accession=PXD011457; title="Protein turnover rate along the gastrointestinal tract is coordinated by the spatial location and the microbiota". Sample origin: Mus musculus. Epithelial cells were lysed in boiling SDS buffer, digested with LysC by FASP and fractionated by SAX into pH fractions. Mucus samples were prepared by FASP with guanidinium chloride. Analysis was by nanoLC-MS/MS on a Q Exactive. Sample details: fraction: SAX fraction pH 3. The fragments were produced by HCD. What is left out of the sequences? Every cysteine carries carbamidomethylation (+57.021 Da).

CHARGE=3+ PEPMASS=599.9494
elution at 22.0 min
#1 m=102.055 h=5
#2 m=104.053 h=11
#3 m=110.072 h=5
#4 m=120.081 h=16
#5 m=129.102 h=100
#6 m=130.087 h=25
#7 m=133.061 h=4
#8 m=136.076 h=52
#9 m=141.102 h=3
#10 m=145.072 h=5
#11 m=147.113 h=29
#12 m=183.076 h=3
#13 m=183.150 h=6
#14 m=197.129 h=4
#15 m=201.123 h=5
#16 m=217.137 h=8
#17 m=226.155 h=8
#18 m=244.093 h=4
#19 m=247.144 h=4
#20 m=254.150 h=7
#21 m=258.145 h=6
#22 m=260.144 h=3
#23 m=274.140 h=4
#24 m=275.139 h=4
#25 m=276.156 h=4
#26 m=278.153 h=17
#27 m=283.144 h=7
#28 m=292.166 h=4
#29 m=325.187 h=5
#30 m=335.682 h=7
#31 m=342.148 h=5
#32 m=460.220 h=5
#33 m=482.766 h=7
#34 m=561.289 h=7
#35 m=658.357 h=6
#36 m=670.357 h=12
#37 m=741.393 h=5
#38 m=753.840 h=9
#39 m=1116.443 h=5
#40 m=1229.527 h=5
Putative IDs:
  YKDQDDEDRELIMK, probability 60%
Neutral mass: 1796.826 Da
Ion assignments:
y1 147.113
y2 278.153
y12(2+) 753.840
b2 292.166
y1-18 129.102
y1-17 130.087
y2-18 260.144
b2-17 275.139
imm(E) 102.055
imm(M) 104.053
imm(Y) 136.076